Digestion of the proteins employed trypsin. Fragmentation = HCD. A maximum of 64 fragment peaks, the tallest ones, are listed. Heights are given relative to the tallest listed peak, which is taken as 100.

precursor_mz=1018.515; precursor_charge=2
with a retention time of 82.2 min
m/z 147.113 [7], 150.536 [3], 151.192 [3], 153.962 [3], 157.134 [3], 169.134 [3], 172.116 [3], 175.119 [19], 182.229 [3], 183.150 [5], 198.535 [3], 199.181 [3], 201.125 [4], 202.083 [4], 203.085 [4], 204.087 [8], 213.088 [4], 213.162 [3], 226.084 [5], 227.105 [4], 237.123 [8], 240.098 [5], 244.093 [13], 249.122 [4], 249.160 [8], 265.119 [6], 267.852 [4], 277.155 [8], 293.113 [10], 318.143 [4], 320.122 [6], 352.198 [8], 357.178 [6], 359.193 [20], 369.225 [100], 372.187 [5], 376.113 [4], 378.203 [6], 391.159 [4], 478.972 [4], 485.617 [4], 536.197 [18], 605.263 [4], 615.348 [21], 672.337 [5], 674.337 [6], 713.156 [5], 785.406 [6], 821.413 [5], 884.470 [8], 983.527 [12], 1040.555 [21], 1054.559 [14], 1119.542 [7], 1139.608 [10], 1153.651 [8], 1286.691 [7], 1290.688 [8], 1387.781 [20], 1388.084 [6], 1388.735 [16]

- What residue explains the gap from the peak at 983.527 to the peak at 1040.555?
  Spacing 57.028 -> glycine (G), residue mass 57.021.

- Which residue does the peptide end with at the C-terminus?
  The residue is arginine (R).

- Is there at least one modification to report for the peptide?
  No, there is none to report.

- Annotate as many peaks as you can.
  175.119,y1
369.225,y3
785.406,y7
884.470,y8
983.527,y9
1040.555,y10
1286.691,y12
293.113,b2
536.197,b4
352.198,y3-NH3
265.119,a2
213.088,internal-DP
244.093,internal-QD
249.122,internal-TF
357.178,internal-QDI

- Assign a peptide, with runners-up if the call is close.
  YEQDITFVGVVGMLDPPR 0.99

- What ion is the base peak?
  That's y3 at m/z 369.225, in other words the last 3 residues (PPR), charge 1+.

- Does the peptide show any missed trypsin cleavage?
  Missed sites: 0.

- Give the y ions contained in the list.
  y1, y3, y7, y8, y9, y10 and y12.

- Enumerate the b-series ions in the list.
  b2 and b4.